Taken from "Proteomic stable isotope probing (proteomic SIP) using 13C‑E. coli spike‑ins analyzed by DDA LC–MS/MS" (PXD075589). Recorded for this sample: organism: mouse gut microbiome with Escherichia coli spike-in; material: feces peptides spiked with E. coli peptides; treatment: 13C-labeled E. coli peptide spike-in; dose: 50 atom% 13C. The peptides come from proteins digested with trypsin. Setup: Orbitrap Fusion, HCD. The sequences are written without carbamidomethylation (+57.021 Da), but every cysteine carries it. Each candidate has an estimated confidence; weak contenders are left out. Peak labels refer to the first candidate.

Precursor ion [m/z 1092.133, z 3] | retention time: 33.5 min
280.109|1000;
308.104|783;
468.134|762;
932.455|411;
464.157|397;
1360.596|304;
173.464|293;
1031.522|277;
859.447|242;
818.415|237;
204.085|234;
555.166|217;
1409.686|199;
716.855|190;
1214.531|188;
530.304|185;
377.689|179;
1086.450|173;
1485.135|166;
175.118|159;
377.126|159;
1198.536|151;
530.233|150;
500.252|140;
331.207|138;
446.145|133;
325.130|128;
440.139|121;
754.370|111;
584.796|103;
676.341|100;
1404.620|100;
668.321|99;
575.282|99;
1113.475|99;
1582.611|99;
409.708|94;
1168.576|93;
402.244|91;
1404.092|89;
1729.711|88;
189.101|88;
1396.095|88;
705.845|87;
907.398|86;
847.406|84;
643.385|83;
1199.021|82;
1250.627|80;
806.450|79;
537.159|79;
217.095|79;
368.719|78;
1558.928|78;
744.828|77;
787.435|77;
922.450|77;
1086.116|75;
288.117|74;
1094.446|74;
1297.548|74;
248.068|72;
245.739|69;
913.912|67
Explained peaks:
175.118	y1
248.068	internal CS
280.109	a2
308.104	b2
331.207	y3
402.244	y4
440.139	a3
468.134	b3
530.304	y5
537.159	b4-H2O
555.166	b4
584.796	y10 2+
643.385	y6
913.912	y17 2+
932.455	y8
1031.522	y9
1086.116	precursor-H2O 3+
1086.450	precursor-NH3 3+
1168.576	y10
1360.596	y25 2+
1409.686	y13
Peptide call: CFCSPNNGLTCHEAGCPSGHVCEIQAGVR - 90%
PTMs: only the fixed ones
Calculated monoisotopic mass: 3273.3631 Da
Measured neutral mass: 3273.377 Da